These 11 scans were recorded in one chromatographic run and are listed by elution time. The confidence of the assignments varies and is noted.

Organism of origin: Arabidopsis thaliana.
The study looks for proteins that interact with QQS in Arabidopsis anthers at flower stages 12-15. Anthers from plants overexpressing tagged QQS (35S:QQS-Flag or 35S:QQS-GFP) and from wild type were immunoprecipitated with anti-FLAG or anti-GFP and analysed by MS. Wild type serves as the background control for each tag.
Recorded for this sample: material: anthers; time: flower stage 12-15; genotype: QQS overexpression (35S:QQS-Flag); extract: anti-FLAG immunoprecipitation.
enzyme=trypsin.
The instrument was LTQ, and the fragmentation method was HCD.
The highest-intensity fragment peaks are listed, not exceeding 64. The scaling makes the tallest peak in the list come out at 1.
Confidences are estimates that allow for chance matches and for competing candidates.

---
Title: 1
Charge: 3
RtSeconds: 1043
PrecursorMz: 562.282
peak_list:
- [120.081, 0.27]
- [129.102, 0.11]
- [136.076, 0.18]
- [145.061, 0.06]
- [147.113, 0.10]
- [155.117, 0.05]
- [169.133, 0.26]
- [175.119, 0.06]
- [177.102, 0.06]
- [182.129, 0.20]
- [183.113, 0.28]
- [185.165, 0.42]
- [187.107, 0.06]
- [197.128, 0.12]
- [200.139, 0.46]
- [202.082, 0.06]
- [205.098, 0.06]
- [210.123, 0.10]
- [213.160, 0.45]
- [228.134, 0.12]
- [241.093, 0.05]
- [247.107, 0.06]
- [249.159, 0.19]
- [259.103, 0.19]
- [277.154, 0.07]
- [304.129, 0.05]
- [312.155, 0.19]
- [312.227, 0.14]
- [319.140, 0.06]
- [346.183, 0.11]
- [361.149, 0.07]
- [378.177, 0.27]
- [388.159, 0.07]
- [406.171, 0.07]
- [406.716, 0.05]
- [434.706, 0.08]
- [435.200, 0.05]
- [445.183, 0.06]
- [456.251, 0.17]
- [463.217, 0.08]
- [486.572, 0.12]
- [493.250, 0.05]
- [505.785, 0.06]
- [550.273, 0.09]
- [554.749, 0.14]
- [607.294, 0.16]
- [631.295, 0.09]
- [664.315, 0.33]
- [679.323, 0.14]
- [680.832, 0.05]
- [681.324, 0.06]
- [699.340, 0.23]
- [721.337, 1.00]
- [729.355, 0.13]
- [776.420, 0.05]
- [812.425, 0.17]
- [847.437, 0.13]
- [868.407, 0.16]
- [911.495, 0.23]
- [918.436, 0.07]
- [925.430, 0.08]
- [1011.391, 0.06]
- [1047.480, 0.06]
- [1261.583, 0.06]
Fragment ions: y1-H2O+ (129.102), Imm-Y (136.076), y1+ (147.113), a2+ (200.139), b2-H2O+ (210.123), b2+ (228.134), y13+++ (486.572), y11++ (631.295), y12++ (680.832), y13++ (729.355), y8+ (918.436), y9+ (1047.480), y11+ (1261.583)
Candidate: QVPVDVEASGHYQQK
Est. probability: 0.80
Lower-ranked matches: GAVPVQNGKDNNC(+57.02)RR (0.05)
Precursor neutral mass: 1683.824 Da

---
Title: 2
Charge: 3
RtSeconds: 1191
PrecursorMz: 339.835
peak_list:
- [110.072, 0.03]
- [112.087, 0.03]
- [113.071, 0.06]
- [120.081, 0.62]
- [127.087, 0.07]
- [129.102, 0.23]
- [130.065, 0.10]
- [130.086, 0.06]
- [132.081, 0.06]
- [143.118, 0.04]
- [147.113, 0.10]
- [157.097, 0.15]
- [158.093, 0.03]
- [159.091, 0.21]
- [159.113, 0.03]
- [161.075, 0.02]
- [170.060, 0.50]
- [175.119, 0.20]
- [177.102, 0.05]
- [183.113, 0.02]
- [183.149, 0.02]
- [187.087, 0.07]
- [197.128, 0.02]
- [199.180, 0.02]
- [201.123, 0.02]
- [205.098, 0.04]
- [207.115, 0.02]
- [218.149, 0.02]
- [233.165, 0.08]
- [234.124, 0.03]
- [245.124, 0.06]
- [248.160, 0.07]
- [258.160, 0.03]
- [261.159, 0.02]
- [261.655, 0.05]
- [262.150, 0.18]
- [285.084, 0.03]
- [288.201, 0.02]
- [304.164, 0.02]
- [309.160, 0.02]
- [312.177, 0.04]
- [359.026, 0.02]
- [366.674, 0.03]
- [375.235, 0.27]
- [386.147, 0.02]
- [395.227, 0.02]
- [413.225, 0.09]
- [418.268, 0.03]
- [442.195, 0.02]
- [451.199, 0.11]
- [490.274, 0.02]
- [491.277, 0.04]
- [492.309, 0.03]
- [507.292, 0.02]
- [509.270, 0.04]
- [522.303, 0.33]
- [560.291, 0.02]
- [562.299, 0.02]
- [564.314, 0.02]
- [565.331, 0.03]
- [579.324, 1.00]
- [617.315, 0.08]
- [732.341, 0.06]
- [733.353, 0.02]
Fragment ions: Imm-H (110.072), Imm-R-NH3 (112.087), Imm-F (120.081), y1-NH3+ (158.093), Imm-W (159.091), y1+ (175.119), y3++ (207.115), a2+ (258.160), y5++ (309.160), y2+ (312.177), y6++ (366.674), y3+ (413.225), y7-NH3++ (451.199), y4+ (560.291), y5+ (617.315), y6+ (732.341)
Candidate: VWDGFTHR
Est. probability: 0.90
Explained intensity: 28%; Precursor neutral mass: 1016.483 Da

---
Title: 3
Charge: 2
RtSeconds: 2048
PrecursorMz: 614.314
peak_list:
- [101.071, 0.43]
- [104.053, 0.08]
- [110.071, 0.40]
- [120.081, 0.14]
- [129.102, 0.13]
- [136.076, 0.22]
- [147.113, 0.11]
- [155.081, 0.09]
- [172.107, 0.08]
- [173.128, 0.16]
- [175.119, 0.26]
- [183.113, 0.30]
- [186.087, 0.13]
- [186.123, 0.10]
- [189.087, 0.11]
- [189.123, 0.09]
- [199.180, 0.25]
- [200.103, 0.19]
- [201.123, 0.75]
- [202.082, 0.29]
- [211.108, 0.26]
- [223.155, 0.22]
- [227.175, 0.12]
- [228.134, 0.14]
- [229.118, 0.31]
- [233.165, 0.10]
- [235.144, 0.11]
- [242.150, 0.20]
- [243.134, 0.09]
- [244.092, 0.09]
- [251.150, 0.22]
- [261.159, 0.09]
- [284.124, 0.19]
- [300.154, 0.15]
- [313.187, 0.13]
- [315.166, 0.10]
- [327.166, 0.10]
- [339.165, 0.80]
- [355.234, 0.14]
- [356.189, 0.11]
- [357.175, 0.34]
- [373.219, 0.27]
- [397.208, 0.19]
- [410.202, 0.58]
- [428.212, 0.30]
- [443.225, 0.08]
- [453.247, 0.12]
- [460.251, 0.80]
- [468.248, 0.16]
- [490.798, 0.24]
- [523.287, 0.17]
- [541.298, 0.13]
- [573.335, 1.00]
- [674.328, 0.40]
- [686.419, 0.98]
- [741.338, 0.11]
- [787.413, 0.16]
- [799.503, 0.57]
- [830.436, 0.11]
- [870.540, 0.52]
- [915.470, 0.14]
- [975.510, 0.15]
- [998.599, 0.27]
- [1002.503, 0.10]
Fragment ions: -
Candidate: no confident match
Precursor neutral mass: 1226.613 Da

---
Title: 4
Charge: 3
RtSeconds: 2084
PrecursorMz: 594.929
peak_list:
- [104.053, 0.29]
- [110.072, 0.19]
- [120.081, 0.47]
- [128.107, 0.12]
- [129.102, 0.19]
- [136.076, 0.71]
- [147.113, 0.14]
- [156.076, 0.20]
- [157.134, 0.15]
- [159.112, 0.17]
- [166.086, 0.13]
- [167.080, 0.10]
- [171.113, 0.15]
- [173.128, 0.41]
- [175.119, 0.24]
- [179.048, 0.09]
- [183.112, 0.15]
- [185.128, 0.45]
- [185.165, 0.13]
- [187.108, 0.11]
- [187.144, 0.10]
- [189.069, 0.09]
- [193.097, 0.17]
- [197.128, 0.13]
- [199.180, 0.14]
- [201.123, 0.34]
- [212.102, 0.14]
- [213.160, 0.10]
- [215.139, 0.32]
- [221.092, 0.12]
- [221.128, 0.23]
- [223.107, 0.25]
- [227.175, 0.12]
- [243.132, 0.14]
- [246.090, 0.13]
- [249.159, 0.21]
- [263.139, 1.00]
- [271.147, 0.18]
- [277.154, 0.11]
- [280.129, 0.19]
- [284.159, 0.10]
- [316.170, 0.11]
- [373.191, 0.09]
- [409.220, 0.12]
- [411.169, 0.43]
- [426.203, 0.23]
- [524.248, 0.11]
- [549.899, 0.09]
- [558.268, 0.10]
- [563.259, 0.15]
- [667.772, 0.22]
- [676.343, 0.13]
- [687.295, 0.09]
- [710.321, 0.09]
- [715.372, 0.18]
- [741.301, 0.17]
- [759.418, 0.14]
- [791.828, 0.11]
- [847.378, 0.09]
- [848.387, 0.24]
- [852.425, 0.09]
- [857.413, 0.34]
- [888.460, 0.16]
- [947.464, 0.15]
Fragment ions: Imm-H (110.072), Imm-F (120.081), a2+ (173.128), y1+ (175.119), b2-H2O+ (183.112), b2+ (201.123), b3-H2O+ (284.159), y3+ (409.220), y4+ (524.248), y11++ (667.772), y5+ (710.321), y12++ (741.301), y13++ (791.828), y6+ (847.378)
Candidate: VTTFGDEGEHWDSFR
Est. probability: 0.99
Explained intensity: 22%; Precursor neutral mass: 1781.765 Da

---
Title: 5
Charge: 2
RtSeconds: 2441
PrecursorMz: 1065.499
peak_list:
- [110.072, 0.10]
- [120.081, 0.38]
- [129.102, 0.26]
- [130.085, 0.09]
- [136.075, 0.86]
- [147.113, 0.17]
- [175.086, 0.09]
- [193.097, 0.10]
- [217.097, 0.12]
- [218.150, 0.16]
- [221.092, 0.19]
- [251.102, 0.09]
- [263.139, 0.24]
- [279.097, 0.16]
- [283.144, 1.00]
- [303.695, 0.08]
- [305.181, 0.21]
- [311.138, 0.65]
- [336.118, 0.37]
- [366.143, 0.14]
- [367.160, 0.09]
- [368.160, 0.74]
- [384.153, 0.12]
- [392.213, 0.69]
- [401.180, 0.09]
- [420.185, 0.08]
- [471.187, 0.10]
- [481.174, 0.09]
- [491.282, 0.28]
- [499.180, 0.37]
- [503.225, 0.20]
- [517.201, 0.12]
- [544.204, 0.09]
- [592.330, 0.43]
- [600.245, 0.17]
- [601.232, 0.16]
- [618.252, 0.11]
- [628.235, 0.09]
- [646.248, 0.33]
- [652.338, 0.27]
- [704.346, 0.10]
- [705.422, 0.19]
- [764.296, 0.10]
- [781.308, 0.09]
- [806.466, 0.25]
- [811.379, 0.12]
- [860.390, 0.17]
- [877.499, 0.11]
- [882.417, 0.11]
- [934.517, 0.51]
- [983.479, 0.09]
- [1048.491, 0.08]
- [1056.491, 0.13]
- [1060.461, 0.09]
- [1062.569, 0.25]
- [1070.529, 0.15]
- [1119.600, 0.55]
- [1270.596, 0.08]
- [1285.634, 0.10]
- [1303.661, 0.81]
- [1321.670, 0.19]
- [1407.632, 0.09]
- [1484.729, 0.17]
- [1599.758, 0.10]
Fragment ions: Imm-H (110.072), Imm-F (120.081), y4+ (367.160), y5-H2O+ (420.185), b12++ (704.346), b14++ (811.379), y9+ (860.390), b16++ (882.417), precursor-H2O++ (1056.491), b9+ (1060.461), y11+ (1070.529), b11+ (1270.596), y13+ (1285.634)
Candidate: KNEETGWNTPIHVDAASGGF
Est. probability: 0.75
Precursor neutral mass: 2128.983 Da

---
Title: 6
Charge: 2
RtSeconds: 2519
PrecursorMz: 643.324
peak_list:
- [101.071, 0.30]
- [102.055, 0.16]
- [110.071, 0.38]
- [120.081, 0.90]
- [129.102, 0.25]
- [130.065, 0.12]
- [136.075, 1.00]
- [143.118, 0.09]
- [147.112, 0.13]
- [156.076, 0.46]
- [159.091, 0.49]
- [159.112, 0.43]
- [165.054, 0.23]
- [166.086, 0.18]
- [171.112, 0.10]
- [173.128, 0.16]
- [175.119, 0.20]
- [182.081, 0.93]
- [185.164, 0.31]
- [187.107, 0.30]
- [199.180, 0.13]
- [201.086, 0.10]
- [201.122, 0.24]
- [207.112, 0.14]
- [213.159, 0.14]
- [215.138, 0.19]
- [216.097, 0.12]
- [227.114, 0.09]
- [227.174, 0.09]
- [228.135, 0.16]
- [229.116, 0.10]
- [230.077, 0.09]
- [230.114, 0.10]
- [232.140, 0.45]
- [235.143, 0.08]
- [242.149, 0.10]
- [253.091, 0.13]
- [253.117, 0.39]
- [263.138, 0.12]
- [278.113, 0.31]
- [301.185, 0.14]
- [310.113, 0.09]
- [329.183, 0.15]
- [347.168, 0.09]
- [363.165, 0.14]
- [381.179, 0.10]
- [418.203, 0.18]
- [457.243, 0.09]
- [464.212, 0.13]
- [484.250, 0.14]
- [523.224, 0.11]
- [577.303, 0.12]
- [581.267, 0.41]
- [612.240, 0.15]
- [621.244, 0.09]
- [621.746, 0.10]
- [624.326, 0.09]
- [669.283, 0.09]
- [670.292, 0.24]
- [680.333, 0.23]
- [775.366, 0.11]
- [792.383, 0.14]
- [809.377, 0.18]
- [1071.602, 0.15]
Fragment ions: Imm-Q (101.071), Imm-Y (136.075), a2+ (159.112), y1+ (182.081), b2+ (187.107), int. TGG (216.097), int. GGI (228.135), y2+ (253.117), int. NIT (329.183), y3-H2O+ (363.165), y3+ (381.179), b4+ (464.212), b5+ (577.303), b8-NH3+ (775.366), b8+ (792.383)
Candidate: SVYNITGGIQAY
Est. probability: 0.99
Explained intensity: 33%; Precursor neutral mass: 1284.633 Da

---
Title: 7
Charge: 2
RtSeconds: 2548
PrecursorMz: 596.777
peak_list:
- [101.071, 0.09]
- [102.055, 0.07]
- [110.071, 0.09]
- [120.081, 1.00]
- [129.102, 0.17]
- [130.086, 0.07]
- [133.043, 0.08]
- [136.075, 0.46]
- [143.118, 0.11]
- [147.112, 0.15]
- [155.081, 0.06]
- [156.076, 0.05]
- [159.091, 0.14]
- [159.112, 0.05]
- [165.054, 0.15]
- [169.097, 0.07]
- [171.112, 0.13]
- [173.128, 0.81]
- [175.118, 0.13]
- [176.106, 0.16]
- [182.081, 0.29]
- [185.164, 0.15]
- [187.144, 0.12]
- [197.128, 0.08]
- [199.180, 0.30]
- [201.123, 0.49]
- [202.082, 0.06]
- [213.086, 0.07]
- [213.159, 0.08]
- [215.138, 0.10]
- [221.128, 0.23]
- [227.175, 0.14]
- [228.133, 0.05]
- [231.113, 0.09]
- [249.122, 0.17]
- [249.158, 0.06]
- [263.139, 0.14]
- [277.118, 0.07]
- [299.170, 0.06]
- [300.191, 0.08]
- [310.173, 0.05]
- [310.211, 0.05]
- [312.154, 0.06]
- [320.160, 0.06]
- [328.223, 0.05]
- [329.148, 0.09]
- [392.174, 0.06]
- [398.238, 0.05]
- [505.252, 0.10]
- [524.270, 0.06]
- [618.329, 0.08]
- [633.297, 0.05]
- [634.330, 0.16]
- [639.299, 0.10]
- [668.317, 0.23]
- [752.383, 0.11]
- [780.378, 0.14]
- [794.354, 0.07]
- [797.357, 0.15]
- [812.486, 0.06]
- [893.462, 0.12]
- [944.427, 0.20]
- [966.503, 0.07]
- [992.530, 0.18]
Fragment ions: Imm-E (102.055), Imm-F (120.081), Imm-C(cam) (133.043), Imm-Y (136.075), y1+ (175.118), a2+ (221.128), b2-H2O+ (231.113), b2+ (249.122), y3+ (392.174), y4+ (505.252), y5+ (668.317), y6+ (797.357), y7+ (944.427)
Candidate: FTFEYLC(+57.02)GR
Est. probability: 0.99
Explained intensity: 32%; Precursor neutral mass: 1191.539 Da

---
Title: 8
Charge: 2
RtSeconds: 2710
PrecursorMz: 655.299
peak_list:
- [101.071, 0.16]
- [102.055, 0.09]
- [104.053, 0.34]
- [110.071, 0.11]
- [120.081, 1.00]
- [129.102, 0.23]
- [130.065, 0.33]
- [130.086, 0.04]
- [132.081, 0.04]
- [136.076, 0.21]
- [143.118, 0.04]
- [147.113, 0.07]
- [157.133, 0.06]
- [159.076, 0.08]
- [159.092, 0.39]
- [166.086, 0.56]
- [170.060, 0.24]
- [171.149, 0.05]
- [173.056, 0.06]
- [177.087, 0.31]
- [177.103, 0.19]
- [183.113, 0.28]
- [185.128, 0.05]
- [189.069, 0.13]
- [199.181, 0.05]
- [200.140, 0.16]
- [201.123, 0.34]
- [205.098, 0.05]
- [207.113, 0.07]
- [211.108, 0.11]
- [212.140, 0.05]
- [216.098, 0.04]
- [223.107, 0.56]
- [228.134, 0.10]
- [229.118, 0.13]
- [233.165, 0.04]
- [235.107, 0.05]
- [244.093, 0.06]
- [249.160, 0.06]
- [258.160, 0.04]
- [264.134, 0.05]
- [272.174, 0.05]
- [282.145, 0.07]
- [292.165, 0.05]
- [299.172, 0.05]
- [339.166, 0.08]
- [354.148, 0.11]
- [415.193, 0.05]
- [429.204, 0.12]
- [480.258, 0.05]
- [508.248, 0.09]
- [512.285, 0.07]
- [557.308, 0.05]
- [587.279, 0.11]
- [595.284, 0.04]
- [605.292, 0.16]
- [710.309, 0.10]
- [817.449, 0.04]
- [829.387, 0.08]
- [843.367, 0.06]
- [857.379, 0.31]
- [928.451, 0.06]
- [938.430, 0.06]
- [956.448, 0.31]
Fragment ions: Imm-M (104.053), Imm-H (110.071), Imm-F (120.081), a2+ (157.133), y1+ (166.086), b2+ (185.128), int. MG (189.069), y2-H2O+ (205.098), y2+ (223.107), b3-H2O+ (282.145), y3+ (354.148), a5+ (480.258), b5+ (508.248), b6+ (595.284), b7+ (710.309), a8+ (829.387), b8+ (857.379), a9+ (928.451), b9-H2O+ (938.430), b9+ (956.448)
Candidate: IADAHSDFVMGF
Est. probability: 0.99
Explained intensity: 45%; Precursor neutral mass: 1308.583 Da

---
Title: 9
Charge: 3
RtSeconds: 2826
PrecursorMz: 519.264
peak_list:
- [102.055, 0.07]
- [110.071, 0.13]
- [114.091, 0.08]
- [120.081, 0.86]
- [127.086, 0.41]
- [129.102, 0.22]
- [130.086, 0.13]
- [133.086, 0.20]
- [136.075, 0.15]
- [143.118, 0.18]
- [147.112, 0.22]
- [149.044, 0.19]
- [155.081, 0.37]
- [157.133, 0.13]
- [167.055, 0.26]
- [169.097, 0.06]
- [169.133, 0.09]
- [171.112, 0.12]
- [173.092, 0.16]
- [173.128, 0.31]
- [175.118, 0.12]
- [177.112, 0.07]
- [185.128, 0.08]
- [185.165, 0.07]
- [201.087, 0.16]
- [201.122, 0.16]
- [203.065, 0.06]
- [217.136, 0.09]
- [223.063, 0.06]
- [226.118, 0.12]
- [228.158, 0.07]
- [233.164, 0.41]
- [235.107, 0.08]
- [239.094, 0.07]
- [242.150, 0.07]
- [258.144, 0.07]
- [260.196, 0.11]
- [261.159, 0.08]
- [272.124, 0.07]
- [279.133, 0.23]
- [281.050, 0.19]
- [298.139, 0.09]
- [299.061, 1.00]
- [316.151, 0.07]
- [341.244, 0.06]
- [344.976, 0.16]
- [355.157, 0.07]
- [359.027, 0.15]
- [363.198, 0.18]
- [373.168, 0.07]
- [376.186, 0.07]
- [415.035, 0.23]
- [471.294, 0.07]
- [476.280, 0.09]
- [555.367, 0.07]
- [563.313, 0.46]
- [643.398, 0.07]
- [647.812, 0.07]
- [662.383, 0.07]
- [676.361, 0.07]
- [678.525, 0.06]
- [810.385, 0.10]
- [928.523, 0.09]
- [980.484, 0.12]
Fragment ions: Imm-E (102.055), Imm-H (110.071), Imm-F (120.081), y1-H2O+ (129.102), y1-NH3+ (130.086), Imm-Y (136.075), y1+ (147.112), a2+ (233.164), y2-H2O+ (258.144), b2+ (261.159), int. LDS-H2O (298.139), int. LDS (316.151), int. DSLG (373.168), b3+ (376.186), y6+ (810.385), y8+ (980.484)
Candidate: FLDSLGLSYHFEK
Est. probability: 0.70
Precursor neutral mass: 1554.770 Da

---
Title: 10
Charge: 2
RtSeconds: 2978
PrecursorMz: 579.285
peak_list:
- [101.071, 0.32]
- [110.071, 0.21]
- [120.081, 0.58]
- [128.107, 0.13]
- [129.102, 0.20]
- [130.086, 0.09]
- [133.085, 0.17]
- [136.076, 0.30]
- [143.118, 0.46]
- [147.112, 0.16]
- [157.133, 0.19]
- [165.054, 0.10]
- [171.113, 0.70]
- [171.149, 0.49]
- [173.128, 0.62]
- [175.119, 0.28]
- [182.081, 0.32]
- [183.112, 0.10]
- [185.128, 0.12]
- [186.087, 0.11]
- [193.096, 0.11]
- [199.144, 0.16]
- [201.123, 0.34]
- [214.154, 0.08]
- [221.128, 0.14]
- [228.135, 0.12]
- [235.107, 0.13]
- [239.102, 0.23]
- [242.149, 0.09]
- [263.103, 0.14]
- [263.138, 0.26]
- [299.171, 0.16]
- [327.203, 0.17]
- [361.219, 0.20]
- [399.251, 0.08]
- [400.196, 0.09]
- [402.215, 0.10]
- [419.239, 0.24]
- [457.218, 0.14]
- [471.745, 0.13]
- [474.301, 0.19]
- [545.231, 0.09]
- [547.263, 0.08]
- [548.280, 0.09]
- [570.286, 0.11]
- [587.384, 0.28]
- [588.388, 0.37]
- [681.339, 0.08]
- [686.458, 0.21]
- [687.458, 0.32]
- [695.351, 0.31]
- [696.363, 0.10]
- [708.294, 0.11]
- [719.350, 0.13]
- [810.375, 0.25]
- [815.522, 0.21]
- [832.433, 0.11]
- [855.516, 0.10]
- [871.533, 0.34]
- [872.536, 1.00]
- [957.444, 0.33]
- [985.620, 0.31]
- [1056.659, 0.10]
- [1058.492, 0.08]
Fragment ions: Imm-F (120.081), a2+ (173.128), y1+ (175.119), b2-H2O+ (183.112), b2+ (201.123), y3-NH3+ (402.215), y3+ (419.239), y4+ (548.280), y5+ (695.351), y6+ (810.375), y7+ (957.444), y8+ (1058.492)
Candidate: VTFDFEPFR
Est. probability: 0.99
Explained intensity: 24%; Precursor neutral mass: 1156.555 Da

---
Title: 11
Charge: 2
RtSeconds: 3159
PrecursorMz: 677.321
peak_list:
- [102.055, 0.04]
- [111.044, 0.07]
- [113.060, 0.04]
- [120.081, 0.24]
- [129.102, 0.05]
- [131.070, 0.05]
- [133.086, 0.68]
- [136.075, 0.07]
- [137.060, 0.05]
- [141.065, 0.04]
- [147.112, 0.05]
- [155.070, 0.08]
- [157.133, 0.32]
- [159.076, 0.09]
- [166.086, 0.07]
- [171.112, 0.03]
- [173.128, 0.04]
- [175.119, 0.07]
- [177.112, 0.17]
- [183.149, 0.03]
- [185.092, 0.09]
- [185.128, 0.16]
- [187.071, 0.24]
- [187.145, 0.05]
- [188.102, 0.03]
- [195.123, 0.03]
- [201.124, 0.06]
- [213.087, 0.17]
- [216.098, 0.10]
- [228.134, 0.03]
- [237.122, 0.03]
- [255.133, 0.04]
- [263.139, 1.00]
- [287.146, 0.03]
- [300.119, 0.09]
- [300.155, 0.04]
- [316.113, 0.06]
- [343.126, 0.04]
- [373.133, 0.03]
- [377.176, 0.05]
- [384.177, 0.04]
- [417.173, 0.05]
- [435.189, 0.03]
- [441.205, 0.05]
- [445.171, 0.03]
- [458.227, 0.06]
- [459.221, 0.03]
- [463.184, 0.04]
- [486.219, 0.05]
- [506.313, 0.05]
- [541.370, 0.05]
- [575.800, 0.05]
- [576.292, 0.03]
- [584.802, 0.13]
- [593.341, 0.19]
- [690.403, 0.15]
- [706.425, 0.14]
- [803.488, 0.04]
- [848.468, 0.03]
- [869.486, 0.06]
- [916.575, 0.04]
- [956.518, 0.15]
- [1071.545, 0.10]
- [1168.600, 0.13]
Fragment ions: Imm-E (102.055), Imm-F (120.081), a2+ (159.076), y1+ (166.086), b2+ (187.071), y2+ (263.139), int. EGL (300.155), b3+ (316.113), b4+ (373.133), a5+ (458.227), b5+ (486.219)
Candidate: GEEGLFSGLSNPF
Est. probability: 0.99
Explained intensity: 30%; Precursor neutral mass: 1352.627 Da